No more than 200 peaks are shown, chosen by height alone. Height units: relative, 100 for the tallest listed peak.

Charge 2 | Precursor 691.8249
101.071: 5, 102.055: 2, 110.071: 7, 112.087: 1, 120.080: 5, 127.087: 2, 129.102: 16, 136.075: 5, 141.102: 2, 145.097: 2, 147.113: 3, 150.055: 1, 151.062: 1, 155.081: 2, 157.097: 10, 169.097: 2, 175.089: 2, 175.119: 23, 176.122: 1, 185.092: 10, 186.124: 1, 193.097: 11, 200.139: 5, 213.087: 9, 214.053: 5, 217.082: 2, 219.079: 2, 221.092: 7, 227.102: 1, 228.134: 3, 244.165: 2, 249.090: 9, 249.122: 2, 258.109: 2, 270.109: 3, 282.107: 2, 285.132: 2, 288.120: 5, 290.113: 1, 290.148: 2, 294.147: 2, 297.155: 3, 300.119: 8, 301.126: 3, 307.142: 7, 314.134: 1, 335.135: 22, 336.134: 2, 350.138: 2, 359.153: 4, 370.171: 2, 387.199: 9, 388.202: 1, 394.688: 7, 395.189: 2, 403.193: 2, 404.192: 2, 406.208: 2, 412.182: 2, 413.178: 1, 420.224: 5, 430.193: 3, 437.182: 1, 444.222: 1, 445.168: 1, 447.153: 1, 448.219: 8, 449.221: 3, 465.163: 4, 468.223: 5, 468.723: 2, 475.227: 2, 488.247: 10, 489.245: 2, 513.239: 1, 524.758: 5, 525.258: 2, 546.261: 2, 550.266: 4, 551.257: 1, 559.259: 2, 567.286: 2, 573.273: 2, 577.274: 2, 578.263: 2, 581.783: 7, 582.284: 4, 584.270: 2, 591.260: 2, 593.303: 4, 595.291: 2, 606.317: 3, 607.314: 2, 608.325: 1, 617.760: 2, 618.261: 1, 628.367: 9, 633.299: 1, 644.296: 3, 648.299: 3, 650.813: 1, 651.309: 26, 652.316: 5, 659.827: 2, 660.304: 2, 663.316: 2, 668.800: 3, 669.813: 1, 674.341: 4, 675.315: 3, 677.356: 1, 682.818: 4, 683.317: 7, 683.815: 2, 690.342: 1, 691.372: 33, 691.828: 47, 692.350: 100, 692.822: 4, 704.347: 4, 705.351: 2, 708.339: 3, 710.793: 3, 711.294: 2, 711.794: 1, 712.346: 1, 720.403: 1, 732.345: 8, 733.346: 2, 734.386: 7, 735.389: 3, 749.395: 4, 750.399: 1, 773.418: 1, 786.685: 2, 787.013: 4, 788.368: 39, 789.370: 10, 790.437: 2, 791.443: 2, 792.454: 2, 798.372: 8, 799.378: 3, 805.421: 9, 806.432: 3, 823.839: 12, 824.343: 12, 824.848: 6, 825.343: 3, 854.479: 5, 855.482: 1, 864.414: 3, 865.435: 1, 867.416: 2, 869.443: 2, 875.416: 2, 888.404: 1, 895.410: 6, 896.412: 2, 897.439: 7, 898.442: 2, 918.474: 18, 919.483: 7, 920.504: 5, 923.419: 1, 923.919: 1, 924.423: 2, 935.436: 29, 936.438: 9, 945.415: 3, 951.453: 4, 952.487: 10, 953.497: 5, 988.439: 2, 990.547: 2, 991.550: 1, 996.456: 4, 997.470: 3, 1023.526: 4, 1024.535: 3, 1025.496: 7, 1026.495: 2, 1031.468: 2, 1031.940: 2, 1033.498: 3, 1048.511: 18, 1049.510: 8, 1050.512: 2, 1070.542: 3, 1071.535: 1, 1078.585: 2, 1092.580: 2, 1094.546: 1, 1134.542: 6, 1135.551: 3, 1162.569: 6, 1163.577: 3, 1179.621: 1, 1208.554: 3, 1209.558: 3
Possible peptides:
* GYNLFHYTPDR [0.99]
PTMs: none | Formula: C64H87N17O18 | Calculated monoisotopic mass: 1381.6415 Da | Backbone bonds with an ion: 10 of 10 | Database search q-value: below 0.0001 | Protein: Glutathione synthetase (gshB, Q1MMH4) | Location: 35-45 | Neutral mass: 1381.635 Da | Residues whose order the peaks leave open: none
Peaks accounted for: 110.071 -> immonium H; 112.087 -> immonium R-NH3; 120.080 -> immonium F; 136.075 -> immonium Y; 175.119 -> y(1); 176.122 -> y(1) isotope; 185.092 -> internal-PD-CO; 193.097 -> a(2); 200.139 -> internal-NL-CO; 213.087 -> internal-PD; 221.092 -> b(2); 228.134 -> internal-NL; 285.132 -> internal-FH; 290.148 -> y(2); 307.142 -> a(3); 314.134 -> internal-TPD; 335.135 -> b(3); 336.134 -> b(3) isotope; 370.171 -> y(3)-NH3; 387.199 -> y(3); 388.202 -> y(3) isotope; 394.688 -> y(6)++; 395.189 -> y(6)++ isotope; 420.224 -> a(4); 448.219 -> b(4); 449.221 -> b(4) isotope; 468.223 -> y(7)++; 468.723 -> y(7)++ isotope; 488.247 -> y(4); 524.758 -> y(8)++; 525.258 -> y(8)++ isotope; 573.273 -> y(9)-NH3++; 577.274 -> b(5)-H2O; 578.263 -> b(5)-NH3; 581.783 -> y(9)++; 582.284 -> y(9)++ isotope; 595.291 -> b(5); 633.299 -> y(5)-H2O; 651.309 -> y(5); 652.316 -> y(5) isotope; 663.316 -> y(10)++; 682.818 -> prec-H2O++; 683.317 -> prec-NH3++; 683.815 -> prec-NH3++ isotope; 691.828 -> prec++; 704.347 -> a(6); 705.351 -> a(6) isotope; 732.345 -> b(6); 733.346 -> b(6) isotope; 788.368 -> y(6); 789.370 -> y(6) isotope; 867.416 -> a(7); 895.410 -> b(7); 896.412 -> b(7) isotope; 935.436 -> y(7); 936.438 -> y(7) isotope; 996.456 -> b(8); 1048.511 -> y(8); 1049.510 -> y(8) isotope; 1050.512 -> y(8) 2nd isotope; 1162.569 -> y(9); 1163.577 -> y(9) isotope

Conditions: The digesting enzyme was trypsin. Precursors were fragmented using HCD; instrument: Orbitrap Exploris 480.